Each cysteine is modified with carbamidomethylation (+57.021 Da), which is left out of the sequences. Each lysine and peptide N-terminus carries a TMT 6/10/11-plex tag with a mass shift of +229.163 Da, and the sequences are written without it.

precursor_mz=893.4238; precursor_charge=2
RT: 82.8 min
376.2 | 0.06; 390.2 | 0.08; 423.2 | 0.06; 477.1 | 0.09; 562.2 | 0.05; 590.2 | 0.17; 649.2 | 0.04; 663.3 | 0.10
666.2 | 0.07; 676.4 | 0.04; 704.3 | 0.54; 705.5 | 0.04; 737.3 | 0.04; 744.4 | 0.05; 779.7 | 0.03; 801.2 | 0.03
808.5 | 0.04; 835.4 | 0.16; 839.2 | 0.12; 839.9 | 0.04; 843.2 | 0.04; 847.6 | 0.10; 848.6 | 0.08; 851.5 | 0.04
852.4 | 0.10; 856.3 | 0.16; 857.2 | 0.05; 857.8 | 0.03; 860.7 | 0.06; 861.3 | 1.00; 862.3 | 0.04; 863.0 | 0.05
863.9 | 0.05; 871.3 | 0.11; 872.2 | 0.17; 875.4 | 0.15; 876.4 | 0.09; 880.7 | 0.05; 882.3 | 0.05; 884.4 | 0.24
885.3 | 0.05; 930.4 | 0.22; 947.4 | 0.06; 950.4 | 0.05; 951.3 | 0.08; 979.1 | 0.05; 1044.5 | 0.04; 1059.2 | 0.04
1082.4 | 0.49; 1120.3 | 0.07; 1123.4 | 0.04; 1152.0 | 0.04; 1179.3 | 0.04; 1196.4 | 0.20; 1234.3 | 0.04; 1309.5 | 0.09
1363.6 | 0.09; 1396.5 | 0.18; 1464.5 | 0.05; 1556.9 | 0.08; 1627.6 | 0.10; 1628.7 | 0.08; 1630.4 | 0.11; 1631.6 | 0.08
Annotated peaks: y3 +TFR = 423.2; y5 +NE = 666.2; y6 +W(kyn) = 856.3; y8 +PE = 1082.4; y9 +N = 1196.4; y10 +L = 1309.5; y11 +S = 1396.5; b1 +C = 390.2; b2 +S = 477.1; b3 +L = 590.2; b4 +N = 704.3; b5 +P = 801.2; b6 +E = 930.4; b7 +W(kyn) = 1120.3; b9 +NE = 1363.6; b10 +T = 1464.5; y5-NH3 = 649.2; y6-NH3 = 839.2; a3 = 562.2; a4 = 676.4; prec-H2O(2+) = 884.4; b4+i = 705.5; y6+i = 857.2
Rank 1: CSLNPEW(kyn)NETFR
Estimated confidence: probable
Could also be: none close
PTMs: oxidation to kynurenine on W7 | Chemical formula: C74[13C]4H117N20[15N]O25S | Calculated mass: 1784.8355 Da | Explained intensity: 46% | Protein's organism: Mus musculus | Precursor neutral mass: 1784.833 Da | Order not fixed by the main ion series: N8-E9, F11-R12

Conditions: Species: Mus musculus. Sample conditions: strain: C57BL/6J background; material: hippocampus; time: postnatal day 20; extract: total proteome (phospho-enrichment flow-through), high-pH reversed-phase fraction; tmt mix: 5 control and 5 Ndr1/2 double knockout hippocampi; fraction: high-pH fraction 4. Digestion: trypsin. Acquired on Orbitrap Eclipse with CID. Expect fragment mass errors of up to 0.5 m/z.